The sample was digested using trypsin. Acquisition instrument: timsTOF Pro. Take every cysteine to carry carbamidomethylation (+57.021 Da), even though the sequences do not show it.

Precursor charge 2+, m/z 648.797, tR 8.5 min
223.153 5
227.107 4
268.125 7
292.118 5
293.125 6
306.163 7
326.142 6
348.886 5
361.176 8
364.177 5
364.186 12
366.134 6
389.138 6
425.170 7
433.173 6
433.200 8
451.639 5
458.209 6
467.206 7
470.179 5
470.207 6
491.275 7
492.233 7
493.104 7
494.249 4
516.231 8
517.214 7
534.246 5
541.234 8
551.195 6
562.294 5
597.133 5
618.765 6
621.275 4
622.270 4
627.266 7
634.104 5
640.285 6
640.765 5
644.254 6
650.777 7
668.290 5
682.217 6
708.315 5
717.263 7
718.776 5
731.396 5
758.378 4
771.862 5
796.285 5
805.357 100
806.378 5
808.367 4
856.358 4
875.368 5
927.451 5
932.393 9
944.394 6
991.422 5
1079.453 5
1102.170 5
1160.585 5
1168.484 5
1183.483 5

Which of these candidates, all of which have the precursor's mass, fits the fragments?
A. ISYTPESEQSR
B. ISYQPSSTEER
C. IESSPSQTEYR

B

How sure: almost certain, 99%
Fragment matches: {"433.200": "y(3)", "534.246": "y(4)", "621.275": "y(5)", "708.315": "y(6)", "805.357": "y(7)", "467.206": "y(8)^2+", "364.186": "b(3)", "492.233": "b(4)", "516.231": "y(4)-H2O", "517.214": "y(4)-NH3", "458.209": "y(8)-H2O^2+", "1079.453": "y(9)-NH3", "640.285": "precursor-NH3^2+"}